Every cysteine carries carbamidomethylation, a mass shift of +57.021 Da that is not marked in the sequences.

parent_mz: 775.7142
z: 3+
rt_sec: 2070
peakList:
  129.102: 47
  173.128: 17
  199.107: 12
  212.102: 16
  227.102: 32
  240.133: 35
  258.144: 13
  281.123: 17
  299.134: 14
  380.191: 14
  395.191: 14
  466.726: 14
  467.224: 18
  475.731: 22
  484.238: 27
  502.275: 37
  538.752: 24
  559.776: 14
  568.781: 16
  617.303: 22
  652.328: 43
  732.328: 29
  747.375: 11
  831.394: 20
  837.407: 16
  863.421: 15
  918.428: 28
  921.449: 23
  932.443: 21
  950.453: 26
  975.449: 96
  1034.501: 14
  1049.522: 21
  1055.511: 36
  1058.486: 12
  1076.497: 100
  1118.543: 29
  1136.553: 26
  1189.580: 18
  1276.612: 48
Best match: KEPEPAPNSVSITGSVDDHFAK [secure, 99%]
PTMs: none; Bonds covered: 14 of 21; From protein: Transcription cofactor vestigial-like protein 4 (VGLL4, Q14135); Neutral mass: 2324.121 Da; Order not fixed by the main ion series: K1-E2, P3-E4, P5-A6, P7-N8, H19-K22
Assigned peaks: 129.102 y1-H2O | 199.107 EP-CO internal | 212.102 PN internal | 227.102 EP internal | 240.133 b2-H2O | 258.144 b2 | 281.123 PNS-H2O internal | 299.134 PNS internal | 380.191 PAPN internal | 395.191 PEPA internal | 466.726 b9-H2O^2 | 467.224 PAPNS internal | 475.731 b9^2 | 484.238 b4 | 502.275 y4 | 538.752 y10^2 | 559.776 b11-H2O^2 | 568.781 b11^2 | 617.303 y5 | 652.328 b6 | 732.328 y6 | 831.394 y7 | 837.407 y16^2 | 863.421 b8 | 918.428 y8 | 921.449 y18^2 | 932.443 b9-H2O | 950.453 b9 | 975.449 y9 | 1034.501 y20^2 | 1049.522 b10 | 1058.486 y10-H2O | 1076.497 y10 | 1118.543 b11-H2O | 1136.553 b11 | 1189.580 y11 | 1276.612 y12

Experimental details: Taxon: Homo sapiens. The method of fragmentation was HCD.